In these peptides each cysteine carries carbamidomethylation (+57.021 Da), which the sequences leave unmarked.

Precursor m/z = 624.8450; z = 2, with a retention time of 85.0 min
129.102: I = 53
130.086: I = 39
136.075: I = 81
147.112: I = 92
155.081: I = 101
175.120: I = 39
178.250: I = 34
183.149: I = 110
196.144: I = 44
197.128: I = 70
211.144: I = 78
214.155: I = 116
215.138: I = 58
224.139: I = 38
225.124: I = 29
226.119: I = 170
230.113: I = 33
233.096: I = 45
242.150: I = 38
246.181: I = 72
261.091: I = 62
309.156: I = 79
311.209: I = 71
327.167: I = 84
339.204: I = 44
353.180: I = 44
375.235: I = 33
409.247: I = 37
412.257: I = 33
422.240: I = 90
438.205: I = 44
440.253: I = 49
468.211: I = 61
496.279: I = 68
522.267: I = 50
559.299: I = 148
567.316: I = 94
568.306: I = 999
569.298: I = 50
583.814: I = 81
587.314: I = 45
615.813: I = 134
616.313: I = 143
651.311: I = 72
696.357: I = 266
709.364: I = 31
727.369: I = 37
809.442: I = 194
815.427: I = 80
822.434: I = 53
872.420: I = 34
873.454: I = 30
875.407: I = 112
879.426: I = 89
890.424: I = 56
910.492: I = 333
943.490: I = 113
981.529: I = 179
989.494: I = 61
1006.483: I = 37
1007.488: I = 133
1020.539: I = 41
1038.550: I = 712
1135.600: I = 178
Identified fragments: 147.112 -> y1; 246.181 -> y2; 409.247 -> y3; 496.279 -> y4; 567.316 -> y5; 696.357 -> y6; 809.442 -> y7; 910.492 -> y8; 981.529 -> y9; 1038.550 -> y10; 1135.600 -> y11; 568.306 -> y11^2; 211.144 -> b2; 339.204 -> b4; 440.253 -> b5; 129.102 -> y1-H2O; 130.086 -> y1-NH3; 1020.539 -> y10-H2O; 559.299 -> y11-H2O^2; 422.240 -> b5-H2O; 822.434 -> b9-H2O; 183.149 -> a2; 311.209 -> a4; 412.257 -> a5; 155.081 -> PG internal; 197.128 -> TI-H2O internal; 215.138 -> TI internal; 226.119 -> PGA internal; 230.113 -> GAT internal; 327.167 -> PGAT internal; 569.298 -> PGATIE internal; 136.075 -> imm Y
Peptide call: LPGATIEASYVK
Confidence: confident, 99%
Elemental formula: C57H93N13O18
Calculated monoisotopic mass: 1247.6762 Da
Bond coverage: 11 of 11
Organism: Caenorhabditis elegans
Stretches of unproven order: none

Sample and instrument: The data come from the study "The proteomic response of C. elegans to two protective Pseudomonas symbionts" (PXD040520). Sample organism: Caenorhabditis elegans. Experimental condition: material: whole body; genotype: wild type; treatment: Escherichia coli OP50 (control); time: 12 h post L4 (young adult); medium: peptone-free medium plates. Cleavage enzyme: trypsin. These are HCD spectra acquired on Orbitrap Fusion Lumos.